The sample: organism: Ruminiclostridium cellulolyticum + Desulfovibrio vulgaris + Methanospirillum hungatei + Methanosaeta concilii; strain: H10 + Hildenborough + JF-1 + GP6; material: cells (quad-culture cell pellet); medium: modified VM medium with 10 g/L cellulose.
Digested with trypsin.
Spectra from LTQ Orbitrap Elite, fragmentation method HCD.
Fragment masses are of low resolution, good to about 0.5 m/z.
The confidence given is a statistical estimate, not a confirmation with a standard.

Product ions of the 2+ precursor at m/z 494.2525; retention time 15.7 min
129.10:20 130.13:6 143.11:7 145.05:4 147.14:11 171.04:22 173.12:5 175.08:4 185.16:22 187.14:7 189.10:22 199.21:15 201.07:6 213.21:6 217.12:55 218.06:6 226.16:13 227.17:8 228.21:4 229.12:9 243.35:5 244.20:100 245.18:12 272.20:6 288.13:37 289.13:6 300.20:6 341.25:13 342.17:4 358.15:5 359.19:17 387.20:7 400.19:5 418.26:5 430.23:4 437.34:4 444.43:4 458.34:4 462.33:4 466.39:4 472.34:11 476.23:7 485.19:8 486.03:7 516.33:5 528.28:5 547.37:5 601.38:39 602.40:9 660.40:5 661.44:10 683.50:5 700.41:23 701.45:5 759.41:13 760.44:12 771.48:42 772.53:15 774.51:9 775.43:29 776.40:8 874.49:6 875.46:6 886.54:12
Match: TDAVEIDPK - 99%
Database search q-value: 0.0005; Species: Ruminiclostridium cellulolyticum; Neutral mass: 986.490 Da; Residues whose order the peaks leave open: none
Identified fragments: 129.10: y_1-18, 147.14: y_1, 189.10: a_2, 199.21: b_2-18, 217.12: b_2, 226.16: y_2-18, 244.20: y_2, 288.13: b_3, 341.25: y_3-18, 359.19: y_3, 387.20: b_4, 472.34: y_4, 485.19: precursor-18(2+), 516.33: b_5, 601.38: y_5, 602.40: y_5 M+1, 700.41: y_6, 701.45: y_6 M+1, 771.48: y_7, 772.53: y_7 M+1, 886.54: y_8